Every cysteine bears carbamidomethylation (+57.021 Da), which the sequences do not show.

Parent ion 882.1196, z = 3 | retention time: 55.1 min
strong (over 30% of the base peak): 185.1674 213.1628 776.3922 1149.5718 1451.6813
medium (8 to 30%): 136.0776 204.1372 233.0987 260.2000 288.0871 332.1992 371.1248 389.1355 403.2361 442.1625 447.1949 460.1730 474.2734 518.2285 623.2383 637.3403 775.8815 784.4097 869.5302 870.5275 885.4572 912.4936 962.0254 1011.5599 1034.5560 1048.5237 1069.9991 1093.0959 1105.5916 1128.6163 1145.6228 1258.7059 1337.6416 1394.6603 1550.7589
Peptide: DGDTAYVVTNNHVIN[Deamidated]GSDAVEVILK
Assignment confidence: leaning, 80%
Next best: something else [doubtful, 20%]
Observed mass: 2643.337 Da
What each peak is:
  136.0776 immonium Y
  260.2000 y2
  288.0871 b3
  371.1248 b4-H2O
  389.1355 b4
  442.1625 b5-H2O
  460.1730 b5
  623.2383 b6
  912.4936 y17(2+)
  962.0254 y18(2+)
  1011.5599 y19(2+)
  1093.0959 y20(2+)
  1128.6163 y21(2+)
  1145.6228 y11
  1258.7059 y12

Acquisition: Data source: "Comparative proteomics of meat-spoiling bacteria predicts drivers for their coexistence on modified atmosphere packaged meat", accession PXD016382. Recorded for this sample: material: bacterial cells; medium: meat simulation medium; time: exponential growth phase. The peptides come from proteins digested with trypsin. For these measurements the instrument was Q Exactive HF-X and fragmentation was done by HCD.